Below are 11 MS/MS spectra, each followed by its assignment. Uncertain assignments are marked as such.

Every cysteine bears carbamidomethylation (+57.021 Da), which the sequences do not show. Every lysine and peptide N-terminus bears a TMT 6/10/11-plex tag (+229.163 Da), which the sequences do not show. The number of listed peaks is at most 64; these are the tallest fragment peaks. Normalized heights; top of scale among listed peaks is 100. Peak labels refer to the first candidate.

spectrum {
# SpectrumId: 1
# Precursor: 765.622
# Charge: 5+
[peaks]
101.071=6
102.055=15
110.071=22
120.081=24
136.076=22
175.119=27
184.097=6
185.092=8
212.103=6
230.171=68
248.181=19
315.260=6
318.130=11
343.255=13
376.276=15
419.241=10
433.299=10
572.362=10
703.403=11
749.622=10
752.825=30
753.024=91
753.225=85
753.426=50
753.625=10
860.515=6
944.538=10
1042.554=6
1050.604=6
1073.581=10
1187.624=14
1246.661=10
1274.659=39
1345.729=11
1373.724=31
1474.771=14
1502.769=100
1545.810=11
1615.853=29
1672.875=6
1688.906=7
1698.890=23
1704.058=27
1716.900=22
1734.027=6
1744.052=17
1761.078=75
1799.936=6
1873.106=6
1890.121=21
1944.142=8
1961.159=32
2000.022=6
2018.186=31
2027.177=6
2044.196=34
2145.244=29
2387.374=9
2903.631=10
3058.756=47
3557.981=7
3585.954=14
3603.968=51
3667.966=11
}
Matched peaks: 175.119: y1+; 419.241: y3+; 860.515: y7+; 1704.058: y12+; 1761.078: y13+; 1890.121: y14+; 1961.159: y15+; 703.403: y16+++; 343.255: b1+; 944.538: b7+; 1073.581: b8+; 1187.624: b9+; 1274.659: b10+; 1373.724: b11+; 1502.769: b12+; 1615.853: b13+; 1716.900: b14+; 1744.052: y13-NH3+; 1873.106: y14-NH3+; 1944.142: y15-NH3+; 2044.196: y16-CH4SO+; 2145.244: y17-CH4SO+; 2387.374: y19-CH4SO+; 1688.906: y28-H2O++; 1698.890: b14-H2O+; 1799.936: b15-CH4SO+; 2000.022: b17-CH4SO+; 315.260: a1+; 1246.661: a10+; 1345.729: a11+; 1474.771: a12+; 752.825: precursor-CH4SO^5; 102.055: imm(E); 120.081: imm(F); 136.076: imm(Y); 230.171: cleaved tag; 753.024: precursor-CH4SO^5 M+1; 753.225: precursor-CH4SO^5 M+2; 753.426: precursor-CH4SO^5 M+3
Suggested sequence: LSVSGRDENSVELTM(+15.99)AEGPYKIILTARPFR
Estimated probability: 0.99

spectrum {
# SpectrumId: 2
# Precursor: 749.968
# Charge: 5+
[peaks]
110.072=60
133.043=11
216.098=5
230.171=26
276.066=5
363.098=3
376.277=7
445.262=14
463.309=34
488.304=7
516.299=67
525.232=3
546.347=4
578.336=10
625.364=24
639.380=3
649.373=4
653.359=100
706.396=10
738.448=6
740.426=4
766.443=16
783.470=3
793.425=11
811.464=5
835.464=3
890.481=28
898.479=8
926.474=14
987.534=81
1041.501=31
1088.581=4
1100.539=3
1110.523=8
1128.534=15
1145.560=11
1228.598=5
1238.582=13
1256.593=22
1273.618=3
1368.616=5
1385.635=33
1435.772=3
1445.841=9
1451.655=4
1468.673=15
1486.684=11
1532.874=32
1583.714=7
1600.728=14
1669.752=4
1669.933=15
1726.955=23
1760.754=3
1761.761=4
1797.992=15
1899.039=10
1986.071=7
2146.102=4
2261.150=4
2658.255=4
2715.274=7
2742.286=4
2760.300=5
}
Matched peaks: 376.277: y1+; 463.309: y2+; 578.336: y3+; 649.373: y4+; 706.396: y5+; 793.425: y6+; 890.481: y7+; 987.534: y8+; 1088.581: y9+; 1445.841: y10+; 1532.874: y11+; 1669.933: y12+; 835.464: y12++; 1726.955: y13+; 1797.992: y14+; 1899.039: y15+; 1986.071: y16+; 2146.102: y17+; 445.262: b3+; 516.299: b4+; 653.359: b5+; 766.443: b6+; 926.474: b7+; 1041.501: b8+; 1128.534: b9+; 1256.593: b10+; 1385.635: b11+; 1486.684: b12+; 1600.728: b13+; 1760.754: b14+; 2658.255: b21+; 1110.523: b9-H2O+; 1238.582: b10-H2O+; 1368.616: b11-NH3+; 1468.673: b12-H2O+; 1583.714: b13-NH3+; 2742.286: b22-NH3+; 488.304: a4+; 625.364: a5+; 738.448: a6+; 898.479: a7+; 1100.539: a9+; 1228.598: a10+; 216.098: int SQ; 276.066: int CD; 363.098: int CDS; 525.232: int PPSGAD; 546.347: int SKT; 639.380: int GHSK; 110.072: imm(H); 133.043: imm(C(cam)); 230.171: cleaved tag; 1761.761: b14+ M+1
Suggested sequence: SGAAHLCDSQETNCSTAGHSKTPPSGADSK
Estimated probability: 0.99

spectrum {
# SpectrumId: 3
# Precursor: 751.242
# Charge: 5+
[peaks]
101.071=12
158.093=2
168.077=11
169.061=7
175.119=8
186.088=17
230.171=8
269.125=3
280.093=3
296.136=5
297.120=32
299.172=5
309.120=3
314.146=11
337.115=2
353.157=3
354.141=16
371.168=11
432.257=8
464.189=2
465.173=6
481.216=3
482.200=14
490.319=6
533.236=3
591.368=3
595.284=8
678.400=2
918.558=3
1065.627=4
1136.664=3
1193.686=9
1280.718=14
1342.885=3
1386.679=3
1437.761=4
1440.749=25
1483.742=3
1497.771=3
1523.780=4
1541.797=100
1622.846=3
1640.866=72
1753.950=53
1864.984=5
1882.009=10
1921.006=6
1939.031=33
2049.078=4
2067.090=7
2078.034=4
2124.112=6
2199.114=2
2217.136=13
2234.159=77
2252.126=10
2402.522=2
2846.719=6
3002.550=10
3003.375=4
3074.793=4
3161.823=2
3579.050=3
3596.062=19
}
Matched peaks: 490.319: y3+; 591.368: y4+; 678.400: y5+; 2402.522: b14+; 3074.793: b21+; 3161.823: b22+; 101.071: imm(Q); 230.171: cleaved tag
Suggested sequence: VSAISKTQTAEKIKPENSSSASTGGK
Estimated probability: 0.60
Also possible: another sequence or form, 0.40

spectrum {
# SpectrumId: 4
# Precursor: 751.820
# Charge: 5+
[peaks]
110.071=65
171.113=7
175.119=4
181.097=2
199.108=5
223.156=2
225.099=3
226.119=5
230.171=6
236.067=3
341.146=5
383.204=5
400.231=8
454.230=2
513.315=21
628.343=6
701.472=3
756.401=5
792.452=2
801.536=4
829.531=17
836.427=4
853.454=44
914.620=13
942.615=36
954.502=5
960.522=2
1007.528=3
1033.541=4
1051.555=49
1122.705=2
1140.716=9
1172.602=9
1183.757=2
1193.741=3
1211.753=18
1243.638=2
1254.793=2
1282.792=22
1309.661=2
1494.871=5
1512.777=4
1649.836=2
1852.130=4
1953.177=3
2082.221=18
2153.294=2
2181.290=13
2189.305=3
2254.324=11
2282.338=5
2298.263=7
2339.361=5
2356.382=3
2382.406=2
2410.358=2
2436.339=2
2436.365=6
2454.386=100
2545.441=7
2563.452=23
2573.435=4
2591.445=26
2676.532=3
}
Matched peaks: 175.119: y1+; 400.231: y3+; 513.315: y4+; 628.343: y5+; 756.401: y6+; 853.454: y7+; 954.502: y8+; 1051.555: y9+; 701.472: b2+; 829.531: b3+; 942.615: b4+; 1140.716: b6+; 1211.753: b7+; 1282.792: b8+; 1494.871: b10+; 1852.130: b11+; 1953.177: b12+; 2082.221: b13+; 2181.290: b14+; 2282.338: b15+; 2339.361: b16+; 2454.386: b17+; 2591.445: b18+; 383.204: y3-NH3+; 836.427: y7-NH3+; 1033.541: y9-H2O+; 1122.705: b6-H2O+; 1193.741: b7-H2O+; 2436.365: b17-H2O+; 2573.435: b18-H2O+; 801.536: a3+; 914.620: a4+; 1183.757: a7+; 1254.793: a8+; 2153.294: a14+; 2563.452: a18+; 171.113: int PT-CO; 181.097: int PT-H2O; 199.108: int PT; 226.119: int PQ; 341.146: int PQD; 454.230: int PQDL; 110.071: imm(H); 230.171: cleaved tag
Suggested sequence: NKQLPTAAPDKTEVTGDHIPTPQDLPQR
Estimated probability: 0.99

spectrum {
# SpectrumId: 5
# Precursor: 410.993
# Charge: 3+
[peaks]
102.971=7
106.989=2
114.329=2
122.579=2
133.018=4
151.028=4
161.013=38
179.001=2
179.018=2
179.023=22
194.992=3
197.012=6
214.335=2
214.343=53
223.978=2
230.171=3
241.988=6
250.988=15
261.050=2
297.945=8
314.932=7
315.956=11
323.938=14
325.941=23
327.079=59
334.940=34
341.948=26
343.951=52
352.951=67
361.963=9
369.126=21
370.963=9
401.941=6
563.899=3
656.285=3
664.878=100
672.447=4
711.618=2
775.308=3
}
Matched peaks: no ion series assigned
Suggested sequence: unidentified

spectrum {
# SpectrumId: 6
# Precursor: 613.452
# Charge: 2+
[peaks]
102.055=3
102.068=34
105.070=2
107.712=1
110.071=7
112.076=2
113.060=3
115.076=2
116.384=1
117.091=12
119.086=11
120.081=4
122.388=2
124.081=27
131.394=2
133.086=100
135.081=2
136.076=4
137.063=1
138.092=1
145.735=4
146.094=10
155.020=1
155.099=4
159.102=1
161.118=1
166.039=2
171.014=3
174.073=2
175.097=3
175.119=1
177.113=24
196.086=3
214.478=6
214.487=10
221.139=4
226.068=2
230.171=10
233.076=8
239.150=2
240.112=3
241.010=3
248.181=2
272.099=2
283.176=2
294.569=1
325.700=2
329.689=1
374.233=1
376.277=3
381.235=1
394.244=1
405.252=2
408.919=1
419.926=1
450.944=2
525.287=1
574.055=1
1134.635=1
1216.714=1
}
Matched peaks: no ion series assigned
Suggested sequence: no reliable match

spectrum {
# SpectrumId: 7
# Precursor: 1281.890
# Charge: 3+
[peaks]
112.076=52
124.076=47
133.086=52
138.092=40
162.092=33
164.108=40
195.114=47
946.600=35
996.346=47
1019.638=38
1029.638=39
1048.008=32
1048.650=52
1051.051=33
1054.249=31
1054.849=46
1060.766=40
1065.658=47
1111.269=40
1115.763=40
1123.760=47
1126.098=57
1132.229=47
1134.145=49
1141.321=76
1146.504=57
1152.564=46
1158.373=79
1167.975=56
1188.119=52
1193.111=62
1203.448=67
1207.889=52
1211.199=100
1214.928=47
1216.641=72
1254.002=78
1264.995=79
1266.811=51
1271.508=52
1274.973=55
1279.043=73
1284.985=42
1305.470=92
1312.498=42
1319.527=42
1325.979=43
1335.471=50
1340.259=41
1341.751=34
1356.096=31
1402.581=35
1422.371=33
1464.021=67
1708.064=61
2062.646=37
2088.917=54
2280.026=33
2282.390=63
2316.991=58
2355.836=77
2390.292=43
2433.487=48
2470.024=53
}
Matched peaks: no ion series assigned
Suggested sequence: unassigned

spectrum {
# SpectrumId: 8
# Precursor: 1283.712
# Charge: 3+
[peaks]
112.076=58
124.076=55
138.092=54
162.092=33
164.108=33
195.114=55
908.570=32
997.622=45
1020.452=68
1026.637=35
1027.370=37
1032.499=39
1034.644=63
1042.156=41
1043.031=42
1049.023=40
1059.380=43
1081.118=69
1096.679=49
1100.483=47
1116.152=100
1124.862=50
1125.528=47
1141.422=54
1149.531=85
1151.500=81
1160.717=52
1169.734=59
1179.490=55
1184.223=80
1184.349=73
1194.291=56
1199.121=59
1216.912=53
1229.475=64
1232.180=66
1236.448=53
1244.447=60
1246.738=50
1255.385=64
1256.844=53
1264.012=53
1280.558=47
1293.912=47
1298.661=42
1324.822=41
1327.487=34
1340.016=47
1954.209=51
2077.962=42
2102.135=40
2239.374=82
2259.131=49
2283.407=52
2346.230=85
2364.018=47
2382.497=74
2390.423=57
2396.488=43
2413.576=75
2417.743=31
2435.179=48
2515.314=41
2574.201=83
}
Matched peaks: no ion series assigned
Suggested sequence: unassigned

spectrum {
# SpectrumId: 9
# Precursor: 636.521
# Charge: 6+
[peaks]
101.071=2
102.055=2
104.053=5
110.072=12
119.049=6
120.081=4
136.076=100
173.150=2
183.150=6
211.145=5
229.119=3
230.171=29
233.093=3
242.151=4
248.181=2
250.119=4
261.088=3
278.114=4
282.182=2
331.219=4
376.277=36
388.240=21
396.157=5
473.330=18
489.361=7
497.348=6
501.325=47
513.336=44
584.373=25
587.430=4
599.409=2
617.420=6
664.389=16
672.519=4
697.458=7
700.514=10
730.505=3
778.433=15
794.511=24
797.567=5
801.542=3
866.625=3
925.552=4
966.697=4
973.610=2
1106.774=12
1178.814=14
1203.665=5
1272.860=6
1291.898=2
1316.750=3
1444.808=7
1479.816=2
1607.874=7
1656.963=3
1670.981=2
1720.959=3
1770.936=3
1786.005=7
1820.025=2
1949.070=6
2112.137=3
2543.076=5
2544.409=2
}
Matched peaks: 376.277: y1+; 513.336: y2+; 584.373: y3+; 697.458: y4+; 794.511: y5+; 925.552: y6+; 331.219: b1+; 388.240: b2+; 501.325: b3+; 664.389: b4+; 778.433: b5+; 473.330: a3+; 183.150: int PL-CO; 211.145: int PL; 229.119: int VE; 242.151: int LQ; 250.119: int YN-CO; 278.114: int YN; 282.182: int PLA; 599.409: int KLQ; 973.610: int EKEK; 101.071: imm(Q); 102.055: imm(E); 104.053: imm(M); 110.072: imm(H); 136.076: imm(Y); 230.171: cleaved tag
Suggested sequence: TGLYNYYDDEKEKLQIVEMPLAHK
Estimated probability: 0.90

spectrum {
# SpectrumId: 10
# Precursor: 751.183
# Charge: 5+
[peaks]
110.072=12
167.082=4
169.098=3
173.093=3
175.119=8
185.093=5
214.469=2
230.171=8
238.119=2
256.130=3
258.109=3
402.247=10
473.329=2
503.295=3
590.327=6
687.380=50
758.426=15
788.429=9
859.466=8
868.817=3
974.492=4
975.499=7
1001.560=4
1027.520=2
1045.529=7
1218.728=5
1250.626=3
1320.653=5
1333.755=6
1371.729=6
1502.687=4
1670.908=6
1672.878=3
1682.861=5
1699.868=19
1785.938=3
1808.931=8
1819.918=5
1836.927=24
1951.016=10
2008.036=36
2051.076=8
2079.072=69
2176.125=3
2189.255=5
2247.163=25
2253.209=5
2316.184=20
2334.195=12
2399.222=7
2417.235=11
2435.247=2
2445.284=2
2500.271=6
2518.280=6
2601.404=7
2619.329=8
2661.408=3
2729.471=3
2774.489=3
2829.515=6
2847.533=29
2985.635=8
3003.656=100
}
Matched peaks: 175.119: y1+; 503.295: y5+; 590.327: y6+; 687.380: y7+; 788.429: y8+; 859.466: y9+; 974.492: y10+; 1045.529: y11+; 758.426: b5+; 1001.560: b7+; 1371.729: b11+; 1699.868: b15+; 1836.927: b16+; 1027.520: y11-H2O+; 2316.184: b22-NH3+; 2417.235: b23-NH3+; 2518.280: b24-NH3+; 2619.329: b25-NH3+; 1808.931: a16+; 238.119: int PAS-H2O; 256.130: int PAS; 258.109: int AAD; 110.072: imm(H); 230.171: cleaved tag
Suggested sequence: NVLSDSRPAMAPGSSHLGAPASTTTAADATPSGSLAR
Estimated probability: 0.90

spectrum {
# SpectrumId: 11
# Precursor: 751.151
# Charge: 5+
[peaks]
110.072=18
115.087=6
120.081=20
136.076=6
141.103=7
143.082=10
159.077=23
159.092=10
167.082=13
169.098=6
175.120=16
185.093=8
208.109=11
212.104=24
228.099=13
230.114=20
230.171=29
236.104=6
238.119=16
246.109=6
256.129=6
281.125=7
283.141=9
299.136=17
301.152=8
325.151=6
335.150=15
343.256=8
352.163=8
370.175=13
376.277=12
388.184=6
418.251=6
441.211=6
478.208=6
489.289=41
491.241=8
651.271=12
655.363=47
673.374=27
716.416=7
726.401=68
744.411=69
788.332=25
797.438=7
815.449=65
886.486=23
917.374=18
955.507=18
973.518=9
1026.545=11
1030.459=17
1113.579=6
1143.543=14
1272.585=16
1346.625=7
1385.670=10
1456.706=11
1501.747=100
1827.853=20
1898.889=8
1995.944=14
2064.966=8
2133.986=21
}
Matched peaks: 175.120: y1+; 335.150: y2+; 491.241: y4+; 651.271: y5+; 788.332: y6+; 917.374: y7+; 1030.459: y8+; 1143.543: y9+; 1272.585: y10+; 1385.670: y11+; 1456.706: y12+; 1827.853: y17+; 1898.889: y18+; 1995.944: y19+; 418.251: b2+; 489.289: b3+; 673.374: b5+; 744.411: b6+; 815.449: b7+; 886.486: b8+; 973.518: b9+; 2064.966: y20-H3PO4+; 655.363: b5-H2O+; 726.401: b6-H2O+; 797.438: b7-H2O+; 955.507: b9-H2O+; 1026.545: b10-H2O+; 1113.579: b11-H2O+; 716.416: a6+; 115.087: int AA-CO; 141.103: int AP-CO; 143.082: int AA; 159.077: int SA; 167.082: int PS-H2O; 169.098: int AP; 185.093: int PS; 212.104: int SAA-H2O; 228.099: int SAS-H2O; 230.114: int SAA; 238.119: int APS-H2O; 246.109: int SAS; 256.129: int APS; 283.141: int PAGG; 301.152: int SAAA; 110.072: imm(H); 230.171: cleaved tag
Suggested sequence: STAPSAAASASASAAASS(+79.97)PAGGGAEALELLEHCGVCR
Estimated probability: 0.70
Also possible: STAPSAAASAS(+79.97)ASAAASSPAGGGAEALELLEHCGVCR, 0.15; STAPSAAASASAS(+79.97)AAASSPAGGGAEALELLEHCGVCR, 0.10; STAPSAAASASASAAAS(+79.97)SPAGGGAEALELLEHCGVCR, 0.05
Localization is not certain.

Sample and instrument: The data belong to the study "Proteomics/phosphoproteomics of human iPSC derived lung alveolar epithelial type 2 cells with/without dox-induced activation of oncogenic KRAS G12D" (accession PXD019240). The specimen is from Homo sapiens. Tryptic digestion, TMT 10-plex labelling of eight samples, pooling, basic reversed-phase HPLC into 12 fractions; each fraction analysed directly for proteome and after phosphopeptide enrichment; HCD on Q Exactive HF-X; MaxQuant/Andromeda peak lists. The sample was digested using trypsin. Acquisition was done on Q Exactive HF-X. These are deconvoluted peaks, so an ion of higher charge, the precursor included, can appear at its 1+ m/z.